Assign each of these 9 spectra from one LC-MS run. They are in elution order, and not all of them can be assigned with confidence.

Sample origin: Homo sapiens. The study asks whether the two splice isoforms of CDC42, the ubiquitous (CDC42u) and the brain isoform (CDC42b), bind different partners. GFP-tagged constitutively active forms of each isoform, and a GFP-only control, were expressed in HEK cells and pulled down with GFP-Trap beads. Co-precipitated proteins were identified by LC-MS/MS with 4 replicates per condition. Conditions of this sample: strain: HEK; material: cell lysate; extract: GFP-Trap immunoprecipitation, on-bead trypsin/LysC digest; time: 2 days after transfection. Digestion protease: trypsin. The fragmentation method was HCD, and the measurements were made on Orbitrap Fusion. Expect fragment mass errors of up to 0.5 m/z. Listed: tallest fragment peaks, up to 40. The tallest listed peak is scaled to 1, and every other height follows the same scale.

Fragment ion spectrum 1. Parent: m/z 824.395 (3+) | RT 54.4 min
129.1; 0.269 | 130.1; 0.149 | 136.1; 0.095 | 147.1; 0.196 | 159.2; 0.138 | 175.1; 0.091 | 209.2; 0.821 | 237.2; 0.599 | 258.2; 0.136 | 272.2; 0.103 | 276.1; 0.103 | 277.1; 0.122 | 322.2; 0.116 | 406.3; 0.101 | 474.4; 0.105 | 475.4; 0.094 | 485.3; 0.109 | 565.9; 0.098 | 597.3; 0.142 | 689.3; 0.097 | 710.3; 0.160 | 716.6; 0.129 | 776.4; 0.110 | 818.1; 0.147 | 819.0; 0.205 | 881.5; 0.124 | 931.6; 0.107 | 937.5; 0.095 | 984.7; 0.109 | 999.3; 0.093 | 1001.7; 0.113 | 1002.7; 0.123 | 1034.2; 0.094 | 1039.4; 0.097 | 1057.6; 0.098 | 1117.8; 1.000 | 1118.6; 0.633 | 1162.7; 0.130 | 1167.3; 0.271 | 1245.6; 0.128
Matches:
1. HVCQEIISEWDEQERIAQEK picked at isotope +1	90%
Source protein: Midasin (MDN1, Q9NU22)
Position in protein: 3526-3545
Organism: Homo sapiens
Measured neutral mass: 2470.163 Da (M+1 peak)
Assigned peaks: y(1)-H2O+ at 129.1, y(1)+ at 147.1, imm(W) at 159.2, a(2)+ at 209.2, b(2)+ at 237.2, y(2)-H2O+ at 258.2, y(2)+ at 276.1, b(3)-H2O+ at 322.2, y(9)++ at 565.9, b(5)+ at 597.3, b(6)+ at 710.3, y(11)++ at 716.6, p-H2O+++ at 818.1, y(15)++ at 937.5, b(17)++ at 1034.2, b(9)+ at 1039.4, y(18)++ at 1117.8, b(19)++ at 1162.7, y(19)++ at 1167.3, y(10)+ at 1245.6

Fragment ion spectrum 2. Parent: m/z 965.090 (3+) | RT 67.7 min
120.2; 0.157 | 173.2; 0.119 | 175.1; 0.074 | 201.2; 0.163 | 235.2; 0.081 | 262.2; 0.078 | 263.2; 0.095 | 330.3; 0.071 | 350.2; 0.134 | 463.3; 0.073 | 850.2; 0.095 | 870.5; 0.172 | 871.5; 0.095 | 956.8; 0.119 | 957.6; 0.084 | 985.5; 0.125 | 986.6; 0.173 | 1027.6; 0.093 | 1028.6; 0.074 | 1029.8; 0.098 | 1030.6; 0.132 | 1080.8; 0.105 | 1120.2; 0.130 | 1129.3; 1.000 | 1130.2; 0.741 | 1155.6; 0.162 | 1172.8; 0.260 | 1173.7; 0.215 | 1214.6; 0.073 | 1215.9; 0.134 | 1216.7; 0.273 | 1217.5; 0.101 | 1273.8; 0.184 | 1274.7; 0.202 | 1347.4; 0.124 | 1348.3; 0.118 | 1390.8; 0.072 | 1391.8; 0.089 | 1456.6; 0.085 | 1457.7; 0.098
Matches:
1. LSFDSSPTSSTDGHS[-18.0106]SYGLDSGFCTISR	10%
2. LSFDSSPTSSTDGHSS[-18.0106]YGLDSGFCTISR	10%
3. LSFDSSPTSSTD[-18.0106]GHSSYGLDSGFCTISR	5%
Measured neutral mass: 2892.248 Da
Assigned peaks under the best match: imm(F) at 120.2, a(2)+ at 173.2, y(1)+ at 175.1, b(2)+ at 201.2, y(2)+ at 262.2, b(3)-H2O+ at 330.3, b(4)+ at 463.3, y(8)+ at 870.5, y(8)+ 13C at 871.5, y(9)+ at 985.5, y(19)++ at 986.6, y(20)++ at 1029.8, y(21)++ at 1080.8, y(22)-H2O++ at 1120.2, y(22)++ at 1129.3, y(11)+ at 1155.6, y(23)++ at 1172.8, y(24)++ at 1215.9, y(25)++ at 1273.8, y(26)++ at 1347.4, y(27)++ at 1390.8, y(14)-NH3+ at 1457.7

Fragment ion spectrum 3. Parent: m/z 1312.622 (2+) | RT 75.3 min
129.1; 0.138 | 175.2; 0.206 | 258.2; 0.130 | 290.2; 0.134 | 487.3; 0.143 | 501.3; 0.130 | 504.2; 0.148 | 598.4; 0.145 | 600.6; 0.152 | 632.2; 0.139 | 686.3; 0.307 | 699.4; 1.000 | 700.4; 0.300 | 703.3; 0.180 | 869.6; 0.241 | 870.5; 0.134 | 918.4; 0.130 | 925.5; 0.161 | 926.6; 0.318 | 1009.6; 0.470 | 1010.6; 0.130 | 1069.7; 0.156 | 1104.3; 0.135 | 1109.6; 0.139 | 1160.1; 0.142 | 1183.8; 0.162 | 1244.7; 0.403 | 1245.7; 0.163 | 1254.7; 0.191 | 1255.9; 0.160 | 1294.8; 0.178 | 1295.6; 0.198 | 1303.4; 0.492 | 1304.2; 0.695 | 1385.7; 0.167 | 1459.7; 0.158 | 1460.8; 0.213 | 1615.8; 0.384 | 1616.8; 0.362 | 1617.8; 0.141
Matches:
1. QDMEQAMTSSEMANSLGLPALKDR picked at isotope +1	90%
Explained intensity: 48%
Source protein: ADP-ribosylation factor-like protein 1 (ARL1, P40616)
Position in protein: 128-151
Organism: Homo sapiens
Measured neutral mass: 2623.229 Da (M+1 peak)
Assigned peaks: y(1)+ at 175.2, y(2)+ at 290.2, b(4)-NH3+ at 487.3, b(4)+ at 504.2, b(5)+ at 632.2, b(6)-NH3+ at 686.3, y(6)+ at 699.4, y(6)+ 13C at 700.4, b(6)+ at 703.3, y(8)+ at 869.6, y(8)+ 13C at 870.5, b(8)-NH3+ at 918.4, y(10)+ at 1069.7, b(10)+ at 1109.6, y(11)+ at 1183.8, y(12)+ at 1254.7, y(12)+ 13C at 1255.9, p-H2O++ at 1303.4, y(13)+ at 1385.7

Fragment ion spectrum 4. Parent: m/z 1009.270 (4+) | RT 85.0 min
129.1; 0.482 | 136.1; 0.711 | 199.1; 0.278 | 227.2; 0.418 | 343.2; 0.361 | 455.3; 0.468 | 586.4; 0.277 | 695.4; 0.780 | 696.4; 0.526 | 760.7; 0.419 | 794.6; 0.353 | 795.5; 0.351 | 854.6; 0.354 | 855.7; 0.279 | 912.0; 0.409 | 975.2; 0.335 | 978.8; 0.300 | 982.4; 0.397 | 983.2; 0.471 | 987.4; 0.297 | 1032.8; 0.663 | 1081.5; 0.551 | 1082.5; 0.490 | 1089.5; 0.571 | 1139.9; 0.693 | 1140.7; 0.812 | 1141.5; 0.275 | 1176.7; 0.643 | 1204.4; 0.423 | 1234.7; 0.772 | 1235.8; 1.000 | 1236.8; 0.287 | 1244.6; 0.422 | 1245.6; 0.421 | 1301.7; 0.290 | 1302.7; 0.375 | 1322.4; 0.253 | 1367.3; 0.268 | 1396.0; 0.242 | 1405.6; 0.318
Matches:
1. KYYPTAEEVYGPEVETIVQEEDTQPLTEPIIKPVK picked at isotope +1	75%
2. KYYPTAEEVYGPEVETIVQ(deam)EEDTQPLTEPIIKPVK	10%
Source protein: 116 kDa U5 small nuclear ribonucleoprotein component (EFTUD2, Q15029)
Position in protein: 64-98
Organism: Homo sapiens
Measured neutral mass: 4033.051 Da (M+1 peak)
Assigned peaks under the best match: y(1)-H2O+ at 129.1, imm(Y) at 136.1, y(3)+ at 343.2, b(3)+ at 455.3, y(7)+ at 794.6, y(15)++ at 854.6, b(8)+ at 982.4, y(17)++ at 983.2, y(18)++ at 1032.8, b(9)+ at 1081.5, y(19)++ at 1089.5, y(20)++ at 1139.9, y(21)++ at 1204.4, y(11)+ at 1234.7, b(10)+ at 1244.6, b(11)+ at 1301.7, y(34)+++ at 1302.7

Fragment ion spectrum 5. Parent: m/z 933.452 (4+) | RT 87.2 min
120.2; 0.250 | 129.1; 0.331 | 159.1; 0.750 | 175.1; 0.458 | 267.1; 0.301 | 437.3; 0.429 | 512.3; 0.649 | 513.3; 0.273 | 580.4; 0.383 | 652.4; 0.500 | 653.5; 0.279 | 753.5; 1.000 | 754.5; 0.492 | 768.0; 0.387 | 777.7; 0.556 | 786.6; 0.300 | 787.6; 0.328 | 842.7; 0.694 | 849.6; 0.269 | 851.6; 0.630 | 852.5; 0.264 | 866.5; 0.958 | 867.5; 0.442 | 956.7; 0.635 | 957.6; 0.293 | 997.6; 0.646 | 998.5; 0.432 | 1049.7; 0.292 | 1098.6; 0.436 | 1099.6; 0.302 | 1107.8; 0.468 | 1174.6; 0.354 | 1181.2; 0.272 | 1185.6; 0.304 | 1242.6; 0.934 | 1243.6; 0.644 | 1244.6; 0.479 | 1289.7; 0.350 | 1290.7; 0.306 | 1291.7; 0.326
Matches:
1. EHSLIKPYQ(deam)GVGSSSMPLWDFQGSTMLTSQYVR	45%
2. EHSLIKPYQGVGSSSMPLWDFQ(deam)GSTMLTSQYVR	20%
3. EHSLIKPYQGVGSSSMPLWDFQGSTMLTSQYVR picked at isotope +1	5%
4. EHSLIKPYQGVGSSSMPLWDFQGSTMLTSQ(deam)YVR	5%
Measured neutral mass: 3729.779 Da
Assigned peaks under the best match: imm(F) at 120.2, imm(W) at 159.1, y(1)+ at 175.1, b(2)+ at 267.1, y(3)+ at 437.3, b(5)+ at 580.4, y(5)+ at 652.4, y(5)+ 13C at 653.5, y(6)+ at 753.5, y(6)+ 13C at 754.5, b(15)++ at 786.6, b(23)+++ or y(7)-NH3+ at 849.6, y(7)+ at 866.5, y(7)+ 13C at 867.5, y(8)+ at 997.6, y(8)+ 13C at 998.5, y(9)+ at 1098.6, y(9)+ 13C at 1099.6, b(20)++ at 1107.8, b(21)++ at 1181.2, y(10)+ at 1185.6, y(11)+ at 1242.6, y(11)+ 13C at 1243.6

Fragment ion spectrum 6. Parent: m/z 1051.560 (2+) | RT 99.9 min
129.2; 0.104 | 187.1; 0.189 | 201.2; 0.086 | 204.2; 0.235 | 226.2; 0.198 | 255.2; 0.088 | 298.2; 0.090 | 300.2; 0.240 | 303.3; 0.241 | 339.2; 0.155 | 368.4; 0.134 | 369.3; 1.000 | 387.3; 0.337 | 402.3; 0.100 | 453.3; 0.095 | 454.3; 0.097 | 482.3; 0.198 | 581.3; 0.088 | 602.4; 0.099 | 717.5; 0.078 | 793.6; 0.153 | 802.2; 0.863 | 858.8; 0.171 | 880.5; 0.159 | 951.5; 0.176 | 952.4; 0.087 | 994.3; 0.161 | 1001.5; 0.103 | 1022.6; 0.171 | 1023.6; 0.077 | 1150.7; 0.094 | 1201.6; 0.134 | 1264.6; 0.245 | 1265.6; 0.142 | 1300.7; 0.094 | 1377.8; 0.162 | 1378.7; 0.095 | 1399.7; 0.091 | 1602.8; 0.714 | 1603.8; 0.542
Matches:
1. N(deam)AISLPQLNQAAYDSLVVGK	98%
Explained intensity: 80%
Source protein: Cdc42 effector protein 1 (CDC42EP1, Q00587)
Position in protein: 118-137
Organism: Homo sapiens
Measured neutral mass: 2101.105 Da
Assigned peaks: y(1)-H2O+ at 129.2, b(2)+ at 187.1, y(2)+ at 204.2, b(3)+ at 300.2, y(3)+ at 303.3, b(4)-H2O+ at 369.3, b(4)+ at 387.3, y(4)+ at 402.3, b(5)-H2O+ at 482.3, y(6)+ at 602.4, y(7)+ at 717.5, y(15)++ at 802.2, y(16)++ at 858.8, y(8)+ at 880.5, y(9)+ at 951.5, y(19)++ at 994.3, y(10)+ at 1022.6, y(10)+ 13C at 1023.6, y(11)+ at 1150.7, y(12)+ at 1264.6, y(12)+ 13C at 1265.6, y(13)+ at 1377.8, y(13)+ 13C at 1378.7, y(15)+ at 1602.8, y(15)+ 13C at 1603.8

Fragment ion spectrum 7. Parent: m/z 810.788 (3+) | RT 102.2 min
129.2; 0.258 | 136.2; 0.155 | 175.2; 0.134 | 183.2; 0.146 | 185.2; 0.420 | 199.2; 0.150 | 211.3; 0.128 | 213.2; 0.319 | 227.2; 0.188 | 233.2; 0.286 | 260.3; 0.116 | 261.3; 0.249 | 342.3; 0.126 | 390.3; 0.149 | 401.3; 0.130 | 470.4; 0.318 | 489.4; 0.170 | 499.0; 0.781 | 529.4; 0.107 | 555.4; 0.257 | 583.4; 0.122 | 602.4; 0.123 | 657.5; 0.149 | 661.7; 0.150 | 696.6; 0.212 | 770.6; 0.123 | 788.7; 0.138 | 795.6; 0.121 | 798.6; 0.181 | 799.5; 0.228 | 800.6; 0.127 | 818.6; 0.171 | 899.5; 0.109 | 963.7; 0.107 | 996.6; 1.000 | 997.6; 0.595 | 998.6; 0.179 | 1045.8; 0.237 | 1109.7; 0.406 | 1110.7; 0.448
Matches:
1. FLEVIKPFC[+31.9898]VILPEIQKPER	35%
Measured neutral mass: 2429.342 Da
Assigned peaks: y(1)+ at 175.2, a(2)+ at 233.2, b(2)+ at 261.3, b(3)+ at 390.3, y(3)+ at 401.3, b(4)+ at 489.4, y(8)++ at 499.0, y(4)+ at 529.4, b(9)++ or y(9)++ at 555.4, b(5)+ at 602.4, y(5)+ at 657.5, y(11)++ or b(11)++ at 661.7, y(6)+ at 770.6, y(7)+ at 899.5, y(8)+ at 996.6, y(8)+ 13C at 997.6, y(9)+ at 1109.7

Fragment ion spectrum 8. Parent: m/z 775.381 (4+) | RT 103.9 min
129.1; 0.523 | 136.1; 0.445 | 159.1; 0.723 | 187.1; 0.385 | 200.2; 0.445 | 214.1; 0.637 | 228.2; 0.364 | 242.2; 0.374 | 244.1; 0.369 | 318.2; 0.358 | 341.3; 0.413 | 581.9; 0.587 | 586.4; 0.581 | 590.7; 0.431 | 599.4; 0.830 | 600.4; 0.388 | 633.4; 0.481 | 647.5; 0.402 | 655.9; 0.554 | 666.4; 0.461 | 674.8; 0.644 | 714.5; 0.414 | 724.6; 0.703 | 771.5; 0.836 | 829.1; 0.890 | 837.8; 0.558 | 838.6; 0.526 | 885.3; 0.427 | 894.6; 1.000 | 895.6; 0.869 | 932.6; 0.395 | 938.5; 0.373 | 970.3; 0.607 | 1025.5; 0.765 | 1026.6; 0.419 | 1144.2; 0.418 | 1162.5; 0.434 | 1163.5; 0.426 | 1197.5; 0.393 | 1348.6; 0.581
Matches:
1. VDKHLCEEENLLQVVWHSMQDEFIR picked at isotope +1	90%
Source protein: Exocyst complex component 1 (EXOC1, Q9NV70)
Position in protein: 832-856
Organism: Homo sapiens
Measured neutral mass: 3097.495 Da (M+1 peak)
Assigned peaks: imm(W) at 159.1, a(2)+ at 187.1, y(9)++ at 581.9, b(10)++ at 599.4, b(11)++ at 655.9, y(11)++ at 724.6, y(13)++ at 837.8, y(14)++ at 894.6, y(7)+ at 938.5, y(8)+ at 1025.5, y(8)+ 13C at 1026.6, y(9)+ at 1162.5, b(10)+ at 1197.5, y(10)+ at 1348.6

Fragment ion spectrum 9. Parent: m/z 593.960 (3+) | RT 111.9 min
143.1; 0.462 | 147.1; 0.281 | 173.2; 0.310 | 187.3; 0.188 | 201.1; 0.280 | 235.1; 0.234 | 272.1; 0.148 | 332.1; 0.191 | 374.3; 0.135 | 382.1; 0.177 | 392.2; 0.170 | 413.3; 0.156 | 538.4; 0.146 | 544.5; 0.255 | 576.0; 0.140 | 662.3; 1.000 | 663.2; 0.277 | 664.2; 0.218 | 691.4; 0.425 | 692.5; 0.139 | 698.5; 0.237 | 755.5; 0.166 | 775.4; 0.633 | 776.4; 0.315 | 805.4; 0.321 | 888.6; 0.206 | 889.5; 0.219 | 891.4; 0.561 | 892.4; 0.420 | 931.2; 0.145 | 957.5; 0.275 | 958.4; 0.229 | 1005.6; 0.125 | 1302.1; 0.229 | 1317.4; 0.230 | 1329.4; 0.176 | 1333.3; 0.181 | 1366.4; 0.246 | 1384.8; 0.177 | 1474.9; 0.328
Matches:
1. NRFEDILSLFMCYK picked at isotope +1	90%
Source protein: Fanconi anemia group I protein (FANCI, Q9NVI1)
Position in protein: 766-779
Organism: Homo sapiens
Measured neutral mass: 1778.858 Da (M+1 peak)
Assigned peaks: y(1)+ at 147.1, b(5)++ at 332.1, y(3)+ at 413.3, b(5)+ at 662.3, b(5)+ 13C at 663.2, y(5)+ at 691.4, y(5)+ 13C at 692.5, b(6)+ at 775.4, b(6)+ 13C at 776.4, b(7)+ at 888.6, y(7)+ at 891.4, b(8)-H2O+ at 957.5